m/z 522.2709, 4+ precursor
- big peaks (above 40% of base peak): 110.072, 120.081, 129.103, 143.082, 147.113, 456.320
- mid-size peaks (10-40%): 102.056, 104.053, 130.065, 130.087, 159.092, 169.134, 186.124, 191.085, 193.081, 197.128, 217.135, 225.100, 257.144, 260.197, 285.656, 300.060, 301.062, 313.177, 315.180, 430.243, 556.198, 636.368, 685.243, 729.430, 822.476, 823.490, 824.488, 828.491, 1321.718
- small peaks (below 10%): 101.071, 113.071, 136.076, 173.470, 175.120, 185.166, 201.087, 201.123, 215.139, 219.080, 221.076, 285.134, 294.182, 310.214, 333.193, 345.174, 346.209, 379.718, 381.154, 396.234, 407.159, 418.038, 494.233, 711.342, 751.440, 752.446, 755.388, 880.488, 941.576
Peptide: GKFPM(ox)GMGGEHLVSWPVIK 0.65 or GKFPMGM(ox)GGEHLVSWPVIK 0.30
Source protein: Agmatinase (speB, P70999); Location: 102-120; Species: Bacillus subtilis; Measured neutral mass: 2085.054 Da
Annotation, taking the likeliest candidate: 102.056 (imm E), 104.053 (imm M), 110.072 (imm H), 120.081 (imm F), 129.103 (y1-H2O), 130.087 (y1-NH3), 147.113 (y1), 159.092 (imm W), 169.134 (internal PV-CO), 186.124 (b2), 197.128 (internal PV), 260.197 (y2), 310.214 (internal PVI), 315.180 (b3-H2O), 333.193 (b3), 381.154 (internal GGEH), 430.243 (b4), 456.320 (y4), 729.430 (y6), 755.388 (y14(2+)), 828.491 (y7), 941.576 (y8), 1321.718 (y12)

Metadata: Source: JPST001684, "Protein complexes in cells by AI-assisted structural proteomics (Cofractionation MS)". The sample material stems from Bacillus subtilis subsp. subtilis str. 168. Sample details: strain: 168. Protease used: trypsin. Instrument used: Q Exactive.